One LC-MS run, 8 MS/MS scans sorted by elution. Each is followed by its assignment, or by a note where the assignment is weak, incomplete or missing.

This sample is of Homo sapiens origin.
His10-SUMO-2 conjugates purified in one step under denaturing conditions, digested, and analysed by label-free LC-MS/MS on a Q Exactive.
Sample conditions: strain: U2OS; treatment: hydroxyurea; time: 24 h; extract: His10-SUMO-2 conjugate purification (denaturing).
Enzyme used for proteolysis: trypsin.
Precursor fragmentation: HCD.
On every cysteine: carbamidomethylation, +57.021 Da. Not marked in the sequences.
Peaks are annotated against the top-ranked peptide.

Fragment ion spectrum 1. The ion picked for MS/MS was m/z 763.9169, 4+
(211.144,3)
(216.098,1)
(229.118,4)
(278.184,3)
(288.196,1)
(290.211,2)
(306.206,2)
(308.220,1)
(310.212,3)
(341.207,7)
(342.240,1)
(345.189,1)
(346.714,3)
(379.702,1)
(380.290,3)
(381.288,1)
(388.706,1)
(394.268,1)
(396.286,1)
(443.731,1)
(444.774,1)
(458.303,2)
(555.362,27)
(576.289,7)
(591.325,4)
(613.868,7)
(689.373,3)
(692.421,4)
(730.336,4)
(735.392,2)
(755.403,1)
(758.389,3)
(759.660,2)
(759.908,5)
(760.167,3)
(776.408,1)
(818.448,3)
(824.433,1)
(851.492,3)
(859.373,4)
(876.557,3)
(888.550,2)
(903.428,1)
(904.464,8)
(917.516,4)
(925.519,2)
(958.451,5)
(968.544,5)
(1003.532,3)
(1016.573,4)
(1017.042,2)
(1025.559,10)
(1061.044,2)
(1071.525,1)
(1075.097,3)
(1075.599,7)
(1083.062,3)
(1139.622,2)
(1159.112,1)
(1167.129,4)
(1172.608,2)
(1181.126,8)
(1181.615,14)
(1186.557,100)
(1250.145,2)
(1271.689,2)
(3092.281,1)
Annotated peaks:
555.362 → y5
1025.559 → y18++
1181.126 → b21++
904.464 → b8
576.289 → b5
1075.599 → y19++ isotope
759.908 → precursor-NH3++++ isotope
968.544 → y17++
692.421 → y6
689.373 → b6
1083.062 → b19++
278.184 → y5++
1003.532 → b9
1075.097 → y19++
346.714 → y6++
758.389 → b7-H2O
851.492 → y15++
759.660 → precursor-NH3++++
1017.042 → y18-NH3++
1172.608 → b21-NH3++
443.731 → b8-H2O++
776.408 → b7
444.774 → y8++
388.706 → b7++
345.189 → b6++
379.702 → b7-H2O++
Likeliest peptide: RFGTNISQVNSFVNLRETTPVHPLLGR - 90%
Modified residues: none
Molecular formula: C135H218N42O39
Precursor error: +0.6 ppm
Bonds covered: 10 of 26
Protein's organism: Homo sapiens

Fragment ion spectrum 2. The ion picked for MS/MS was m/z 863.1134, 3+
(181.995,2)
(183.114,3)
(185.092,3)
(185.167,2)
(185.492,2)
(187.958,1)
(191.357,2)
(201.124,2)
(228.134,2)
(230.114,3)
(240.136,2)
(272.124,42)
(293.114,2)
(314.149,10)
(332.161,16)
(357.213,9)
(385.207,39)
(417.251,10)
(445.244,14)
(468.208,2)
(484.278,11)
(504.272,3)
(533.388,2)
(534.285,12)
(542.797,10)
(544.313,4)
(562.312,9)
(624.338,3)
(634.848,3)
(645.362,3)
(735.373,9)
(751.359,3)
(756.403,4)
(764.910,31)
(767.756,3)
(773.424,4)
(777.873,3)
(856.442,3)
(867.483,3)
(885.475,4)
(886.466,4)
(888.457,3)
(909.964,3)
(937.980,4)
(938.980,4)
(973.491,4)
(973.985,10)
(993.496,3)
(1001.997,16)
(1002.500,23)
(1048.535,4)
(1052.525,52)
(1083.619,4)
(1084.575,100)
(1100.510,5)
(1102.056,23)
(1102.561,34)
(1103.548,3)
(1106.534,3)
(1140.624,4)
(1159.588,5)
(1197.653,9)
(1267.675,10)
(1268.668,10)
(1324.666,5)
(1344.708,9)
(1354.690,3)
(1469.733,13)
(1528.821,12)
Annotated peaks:
1052.525 → b21++
272.124 → b2
385.207 → b3
1102.561 → y22++ isotope
1002.500 → y20++ isotope
1102.056 → y22++
1001.997 → y20++
1469.733 → y15
484.278 → b4
1268.668 → y13 isotope
1267.675 → y13
735.373 → y15++
357.213 → a3
973.491 → y19++
937.980 → y18++
856.442 → y17++
993.496 → y20-NH3++
230.114 → TGA internal
624.338 → b6-H2O
228.134 → GGL internal
Likeliest peptide: (carb)-DLLVTGAYEISDQSGGAGGLRSHLK - 90%
Modified residues: carbamylation on the N-terminus
Molecular formula: C110H179N33O39
Precursor error: +5.6 ppm
Bonds covered: 10 of 24
Protein's organism: Homo sapiens

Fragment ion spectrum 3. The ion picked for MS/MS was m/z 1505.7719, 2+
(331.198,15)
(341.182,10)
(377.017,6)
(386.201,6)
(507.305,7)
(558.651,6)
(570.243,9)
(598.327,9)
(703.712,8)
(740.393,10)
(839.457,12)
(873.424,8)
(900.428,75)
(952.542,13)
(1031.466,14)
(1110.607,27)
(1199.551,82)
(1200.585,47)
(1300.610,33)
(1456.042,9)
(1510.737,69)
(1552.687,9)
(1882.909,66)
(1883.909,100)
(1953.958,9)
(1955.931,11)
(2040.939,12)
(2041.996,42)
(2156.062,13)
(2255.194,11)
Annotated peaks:
1883.909 → y18 isotope
1199.551 → y11
900.428 → y8
1510.737 → y14
1882.909 → y18
1300.610 → y12
1110.607 → b12-H2O
331.198 → y3
1031.466 → y9
952.542 → b10-H2O
2040.939 → y20
839.457 → b9-H2O
740.393 → b8-H2O
1953.958 → y19
386.201 → b4
Likeliest peptide: IQSGITGTVISAPSSTPITPAMPLDEDPSK - 90%
Modified residues: none
Molecular formula: C130H216N32O47S
Precursor error: +2.5 ppm
Bonds covered: 10 of 29
Protein's organism: Homo sapiens

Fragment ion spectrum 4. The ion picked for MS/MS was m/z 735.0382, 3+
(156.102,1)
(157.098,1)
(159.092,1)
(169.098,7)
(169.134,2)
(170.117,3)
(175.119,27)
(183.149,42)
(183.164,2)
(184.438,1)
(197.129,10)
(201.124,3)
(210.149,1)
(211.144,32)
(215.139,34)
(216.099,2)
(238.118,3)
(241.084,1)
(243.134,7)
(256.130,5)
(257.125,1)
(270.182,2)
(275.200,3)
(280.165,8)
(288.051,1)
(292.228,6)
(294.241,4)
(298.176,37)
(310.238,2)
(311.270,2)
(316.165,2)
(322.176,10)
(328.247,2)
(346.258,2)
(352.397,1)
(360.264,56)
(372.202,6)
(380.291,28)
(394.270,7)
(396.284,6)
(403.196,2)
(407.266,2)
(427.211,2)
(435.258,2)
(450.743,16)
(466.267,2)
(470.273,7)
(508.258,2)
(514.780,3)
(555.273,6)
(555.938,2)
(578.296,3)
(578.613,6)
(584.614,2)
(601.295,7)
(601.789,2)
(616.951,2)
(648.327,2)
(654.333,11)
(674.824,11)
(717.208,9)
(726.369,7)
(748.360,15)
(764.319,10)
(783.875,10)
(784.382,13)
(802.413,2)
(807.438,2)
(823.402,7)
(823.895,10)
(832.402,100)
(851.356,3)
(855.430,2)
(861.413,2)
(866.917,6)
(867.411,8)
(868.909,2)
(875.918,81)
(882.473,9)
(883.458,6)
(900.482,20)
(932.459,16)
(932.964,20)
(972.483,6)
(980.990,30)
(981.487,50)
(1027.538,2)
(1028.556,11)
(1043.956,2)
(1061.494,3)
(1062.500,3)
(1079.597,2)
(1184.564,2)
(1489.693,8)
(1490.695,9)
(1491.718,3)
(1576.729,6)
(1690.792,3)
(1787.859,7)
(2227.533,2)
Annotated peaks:
832.402 → y14++
875.918 → y15++
981.487 → y17++ isotope
183.149 → LP-CO internal
298.176 → PLS internal
215.139 → a2
211.144 → LP internal
980.990 → y17++
175.119 → y1
900.482 → y7
932.964 → y16++ isotope
932.459 → y16++
450.743 → y7++
748.360 → y12++
784.382 → y13++ isotope
674.824 → y11++
322.176 → b3-H2O
783.875 → y13++
823.895 → y14-NH3++
882.473 → y7-H2O
867.411 → y15-NH3++
280.165 → PLS-H2O internal
823.402 → y14-H2O++
243.134 → b2
601.295 → y10++
169.098 → PA internal
883.458 → y7-NH3
866.917 → y15-H2O++
972.483 → y17-NH3++
256.130 → SPA internal
201.124 → LS internal
238.118 → SPA-H2O internal
316.165 → PAF internal
508.258 → y8++
466.267 → PLSPA internal
403.196 → SPAF internal
435.258 → b4-H2O
Likeliest peptide: ELPLSPAFFGEDGIFRHDR - 99%
Modified residues: none
Molecular formula: C101H147N27O29
Precursor error: +3.2 ppm
Bonds covered: 11 of 18
Protein's organism: Homo sapiens

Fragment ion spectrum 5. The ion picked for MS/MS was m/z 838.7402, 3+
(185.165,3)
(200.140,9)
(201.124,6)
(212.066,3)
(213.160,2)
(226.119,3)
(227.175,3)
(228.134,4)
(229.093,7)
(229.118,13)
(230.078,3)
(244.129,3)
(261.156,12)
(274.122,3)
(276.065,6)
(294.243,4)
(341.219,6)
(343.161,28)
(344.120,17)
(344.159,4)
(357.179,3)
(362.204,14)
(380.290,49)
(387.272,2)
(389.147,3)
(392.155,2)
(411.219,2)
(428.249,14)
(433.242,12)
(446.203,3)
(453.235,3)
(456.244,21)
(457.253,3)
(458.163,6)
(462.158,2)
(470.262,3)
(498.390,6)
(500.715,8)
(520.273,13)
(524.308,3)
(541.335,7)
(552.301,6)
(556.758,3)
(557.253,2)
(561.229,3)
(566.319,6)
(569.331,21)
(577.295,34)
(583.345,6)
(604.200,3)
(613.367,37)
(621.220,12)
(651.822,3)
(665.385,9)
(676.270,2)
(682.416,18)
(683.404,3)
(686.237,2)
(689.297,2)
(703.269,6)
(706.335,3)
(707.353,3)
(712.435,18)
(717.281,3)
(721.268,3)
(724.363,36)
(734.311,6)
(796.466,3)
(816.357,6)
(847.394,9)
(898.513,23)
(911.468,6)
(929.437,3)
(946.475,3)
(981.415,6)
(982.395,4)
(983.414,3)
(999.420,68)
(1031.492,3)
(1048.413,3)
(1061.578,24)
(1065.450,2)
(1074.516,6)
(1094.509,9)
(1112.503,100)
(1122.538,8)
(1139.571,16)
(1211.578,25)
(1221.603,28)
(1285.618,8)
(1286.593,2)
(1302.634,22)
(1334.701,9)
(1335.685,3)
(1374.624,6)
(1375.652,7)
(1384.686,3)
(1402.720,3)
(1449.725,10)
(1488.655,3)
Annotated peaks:
1112.503 → y10
999.420 → y9
724.363 → y7
577.295 → y6
343.161 → b3
1211.578 → y11
1302.634 → b12
456.244 → b4
569.331 → b5
682.416 → b6
344.120 → NDGG internal
1139.571 → b11
362.204 → y3
428.249 → a4
520.273 → y5
229.118 → b2
433.242 → y4
261.156 → y2
200.140 → NI-CO internal
665.385 → b6-NH3
1285.618 → b12-NH3
1122.538 → b11-NH3
229.093 → GGN internal
541.335 → a5
276.065 → CD internal
552.301 → b5-NH3
201.124 → a2
981.415 → y9-H2O
341.219 → NIL internal
1374.624 → y12
982.395 → y9-NH3
228.134 → NI internal
274.122 → LC internal
230.078 → ND internal
389.147 → LCD internal
470.262 → ENIL internal
1384.686 → b13-NH3
556.758 → y10++
357.179 → ENI internal
244.129 → y2-NH3
185.165 → VL-CO internal
796.466 → b7
227.175 → IL internal
213.160 → VL internal
392.155 → GGNY internal
Likeliest peptide: VENILLNDGGNYVLCDFGSATNK as its M+1 isotope - 90%
Modified residues: only the fixed ones
Molecular formula: C108H169N29O38S
Bonds covered: 16 of 22
Protein's organism: Homo sapiens

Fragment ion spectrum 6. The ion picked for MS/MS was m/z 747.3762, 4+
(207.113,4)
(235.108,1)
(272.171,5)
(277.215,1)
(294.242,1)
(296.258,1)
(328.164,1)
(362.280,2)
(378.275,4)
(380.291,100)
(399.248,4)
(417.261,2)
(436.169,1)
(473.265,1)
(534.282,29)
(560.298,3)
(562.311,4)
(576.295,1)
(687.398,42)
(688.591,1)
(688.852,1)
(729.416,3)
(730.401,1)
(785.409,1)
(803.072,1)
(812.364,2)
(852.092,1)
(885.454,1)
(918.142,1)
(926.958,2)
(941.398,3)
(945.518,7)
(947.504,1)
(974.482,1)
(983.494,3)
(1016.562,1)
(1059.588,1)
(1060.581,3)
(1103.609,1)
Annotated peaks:
945.518 → y8
207.113 → a2
983.494 → y18++
926.958 → y17++
473.265 → y8++
1103.609 → y10
1016.562 → y9
235.108 → b2
688.852 → y25++++
803.072 → y22+++
852.092 → y23+++
974.482 → y18-H2O++
918.142 → y25+++
Likeliest peptide: FSPTFIN(deam)NVISHTGTEHSAPAWMLLSK - 45%; FSPTFINN(deam)VISHTGTEHSAPAWMLLSK - 40%; none of these - 15%
Same sequence; the site is what is uncertain.
Protein's organism: Homo sapiens

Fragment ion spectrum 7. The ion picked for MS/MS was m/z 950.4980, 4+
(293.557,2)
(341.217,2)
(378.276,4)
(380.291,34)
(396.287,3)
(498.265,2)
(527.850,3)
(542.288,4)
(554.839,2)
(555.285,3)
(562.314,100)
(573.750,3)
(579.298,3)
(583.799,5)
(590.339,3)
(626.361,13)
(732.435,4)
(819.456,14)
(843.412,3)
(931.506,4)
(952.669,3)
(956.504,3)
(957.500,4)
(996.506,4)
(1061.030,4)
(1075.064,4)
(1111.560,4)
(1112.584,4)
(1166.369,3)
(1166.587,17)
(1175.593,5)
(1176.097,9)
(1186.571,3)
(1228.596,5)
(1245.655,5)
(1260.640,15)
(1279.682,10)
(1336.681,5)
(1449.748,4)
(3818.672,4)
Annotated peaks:
1166.587 → b10
1260.640 → y23++
819.456 → y8
626.361 → b5
1279.682 → b11
1176.097 → y21++ isotope
583.799 → b10++
1245.655 → y12
1175.593 → y21++
1336.681 → b12
732.435 → y7
1061.030 → y19++
1111.560 → y20++
590.339 → y5
341.217 → b3
Likeliest peptide: (carb)-ALIERPSQNNIGIQTMECSLRVPETVSAATQTIK - 90%
Modified residues: carbamylation on the N-terminus
Molecular formula: C159H272N48O55S2
Precursor error: +5.9 ppm
Bonds covered: 12 of 33
Protein's organism: Homo sapiens

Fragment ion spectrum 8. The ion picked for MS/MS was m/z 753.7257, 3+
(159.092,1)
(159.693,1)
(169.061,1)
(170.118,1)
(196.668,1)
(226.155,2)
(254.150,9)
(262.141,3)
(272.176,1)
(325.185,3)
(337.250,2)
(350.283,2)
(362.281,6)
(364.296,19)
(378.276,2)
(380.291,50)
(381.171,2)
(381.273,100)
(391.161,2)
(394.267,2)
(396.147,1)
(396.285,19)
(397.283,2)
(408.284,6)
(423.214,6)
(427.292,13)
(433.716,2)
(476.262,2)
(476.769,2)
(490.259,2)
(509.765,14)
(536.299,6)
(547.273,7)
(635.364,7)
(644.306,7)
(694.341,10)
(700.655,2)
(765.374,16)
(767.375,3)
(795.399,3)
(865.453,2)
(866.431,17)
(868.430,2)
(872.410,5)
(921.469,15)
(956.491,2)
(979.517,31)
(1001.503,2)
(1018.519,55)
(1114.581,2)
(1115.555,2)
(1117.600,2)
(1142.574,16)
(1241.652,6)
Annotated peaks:
1018.519 → y10
979.517 → b8
866.431 → b7
765.374 → y7
1142.574 → b9
921.469 → y9
509.765 → y10++
694.341 → y6
254.150 → VPG internal
547.273 → y5
635.364 → b5
536.299 → b4
423.214 → b3
1241.652 → b10
325.185 → PGVA internal
262.141 → y2
795.399 → b6
1001.503 → y10-NH3
490.259 → y4
1114.581 → a9
433.716 → b7++
1117.600 → y11
391.161 → AFGD internal
159.092 → imm. W
Likeliest peptide: WVHIVCALYVPGVAFGDIDK - 99%
Modified residues: only the fixed ones
Molecular formula: C107H159N25O27S
Precursor error: -0.2 ppm
Bonds covered: 14 of 19
Protein's organism: Homo sapiens